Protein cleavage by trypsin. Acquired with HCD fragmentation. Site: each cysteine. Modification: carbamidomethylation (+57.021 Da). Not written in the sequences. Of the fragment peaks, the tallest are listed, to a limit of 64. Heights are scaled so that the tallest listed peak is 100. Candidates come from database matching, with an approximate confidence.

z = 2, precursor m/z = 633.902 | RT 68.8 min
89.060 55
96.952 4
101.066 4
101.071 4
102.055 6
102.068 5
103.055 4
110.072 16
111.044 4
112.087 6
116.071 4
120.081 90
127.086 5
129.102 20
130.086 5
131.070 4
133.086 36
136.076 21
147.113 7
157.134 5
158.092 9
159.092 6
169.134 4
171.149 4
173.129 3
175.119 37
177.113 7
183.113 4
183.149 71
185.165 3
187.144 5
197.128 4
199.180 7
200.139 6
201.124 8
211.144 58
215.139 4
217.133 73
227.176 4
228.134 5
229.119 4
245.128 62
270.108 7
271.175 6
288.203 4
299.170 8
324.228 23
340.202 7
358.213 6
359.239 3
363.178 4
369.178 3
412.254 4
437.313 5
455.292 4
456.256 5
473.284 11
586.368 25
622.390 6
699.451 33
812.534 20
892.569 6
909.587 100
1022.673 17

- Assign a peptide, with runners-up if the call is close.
  FPLPLIINALR (prob. 99%)

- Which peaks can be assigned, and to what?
  112.087 imm(R-NH3) | 120.081 imm(F) | 158.092 y1-NH3+ | 175.119 y1+ | 183.149 int(PL-CO) | 199.180 int(LI-CO) | 200.139 int(IN-CO) | 211.144 int(PL) | 217.133 a2+ | 227.176 int(LI) | 228.134 int(IN) | 245.128 b2+ | 271.175 y2-NH3+ | 288.203 y2+ | 299.170 int(INA) | 324.228 int(LPL) | 340.202 b3-H2O+ | 358.213 b3+ | 359.239 y3+ | 412.254 int(IINA) | 437.313 int(LPLI) | 456.256 y4-NH3+ | 473.284 y4+ | 586.368 y5+ | 622.390 int(PLIINA) | 699.451 y6+ | 812.534 y7+ | 892.569 y8-NH3+ | 909.587 y8+ | 1022.673 y9+

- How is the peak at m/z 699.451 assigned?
  Ion: y6+. m/z: 699.451. Corresponds to the last 6 residues (IINALR), charge 1+.

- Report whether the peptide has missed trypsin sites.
  Missed sites: 0.